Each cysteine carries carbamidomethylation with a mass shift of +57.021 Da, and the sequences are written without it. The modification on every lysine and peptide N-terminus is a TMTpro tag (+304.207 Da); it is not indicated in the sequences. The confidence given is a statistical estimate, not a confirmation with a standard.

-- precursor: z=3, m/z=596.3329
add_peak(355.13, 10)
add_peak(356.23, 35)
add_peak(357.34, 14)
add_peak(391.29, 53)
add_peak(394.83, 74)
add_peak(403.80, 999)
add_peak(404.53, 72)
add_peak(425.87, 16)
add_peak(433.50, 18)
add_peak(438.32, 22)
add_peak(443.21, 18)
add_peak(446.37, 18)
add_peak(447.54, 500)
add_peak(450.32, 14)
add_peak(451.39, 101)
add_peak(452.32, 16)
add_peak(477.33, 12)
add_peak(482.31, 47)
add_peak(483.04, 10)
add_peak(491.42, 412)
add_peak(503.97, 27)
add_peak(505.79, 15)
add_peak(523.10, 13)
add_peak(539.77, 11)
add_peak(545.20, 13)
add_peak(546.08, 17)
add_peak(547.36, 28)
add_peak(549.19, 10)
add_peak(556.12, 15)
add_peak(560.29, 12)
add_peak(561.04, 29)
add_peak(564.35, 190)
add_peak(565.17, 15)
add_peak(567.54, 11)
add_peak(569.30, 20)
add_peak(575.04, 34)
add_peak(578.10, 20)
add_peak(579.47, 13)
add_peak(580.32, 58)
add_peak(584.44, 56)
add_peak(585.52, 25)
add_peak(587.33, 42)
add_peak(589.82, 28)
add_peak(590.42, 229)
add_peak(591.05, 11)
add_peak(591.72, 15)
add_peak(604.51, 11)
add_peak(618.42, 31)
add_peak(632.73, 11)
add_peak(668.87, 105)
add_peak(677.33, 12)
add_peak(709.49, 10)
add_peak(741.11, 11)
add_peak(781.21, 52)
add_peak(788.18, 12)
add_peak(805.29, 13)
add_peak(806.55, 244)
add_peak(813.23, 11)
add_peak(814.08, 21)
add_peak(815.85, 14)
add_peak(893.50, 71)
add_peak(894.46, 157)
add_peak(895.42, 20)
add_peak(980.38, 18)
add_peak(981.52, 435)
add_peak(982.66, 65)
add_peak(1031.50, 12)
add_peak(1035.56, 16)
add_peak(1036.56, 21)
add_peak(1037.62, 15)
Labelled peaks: y1 at 451.39 | y2 at 580.32 | y4 at 806.55 | y4 2+ at 403.80 | y5 at 893.50 | y5 2+ at 447.54 | y6 2+ at 503.97 | b3 at 618.42 | b4 at 781.21 | b5 at 894.46 | b6 at 981.52 | b6 2+ at 491.42 | b6-H2O 2+ at 482.31 | b9 2+ or y9-H2O 2+ at 668.87 | y1 M+1 at 452.32 | b5 M+1 at 895.42 | b6 M+1 at 982.66
Best hit: QGQYLSPEEK - very high
Mods: only the fixed ones; Elemental formula: C67[13C]14H129N15[15N]4O25; Monoisotopic mass: 1785.9758 Da; Error: +0.6 ppm; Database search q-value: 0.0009; Protein: Dystonin (DST, Q03001); Residues: 3881-3890; Observed mass: 1785.977 Da; Stretches of unproven order: Q1-Q3, P7-E8

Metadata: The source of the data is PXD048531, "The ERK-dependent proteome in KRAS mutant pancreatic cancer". Sample from Homo sapiens. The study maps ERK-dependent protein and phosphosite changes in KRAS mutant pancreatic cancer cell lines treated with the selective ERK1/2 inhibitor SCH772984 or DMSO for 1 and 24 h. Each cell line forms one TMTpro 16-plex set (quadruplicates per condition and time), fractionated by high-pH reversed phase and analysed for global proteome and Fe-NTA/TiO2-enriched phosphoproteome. Sample conditions: material: cultured cells; health: pancreatic ductal adenocarcinoma (KRAS mutant); extract: total peptides (global proteome); multiplexed conditions: SCH772984 1 uM vs vehicle (DMSO), 1 h and 24 h; fraction: 16. Proteins were cut into peptides with trypsin. Measured on Orbitrap Fusion Lumos (CID). The fragment scans are low resolution (about ±0.5 m/z).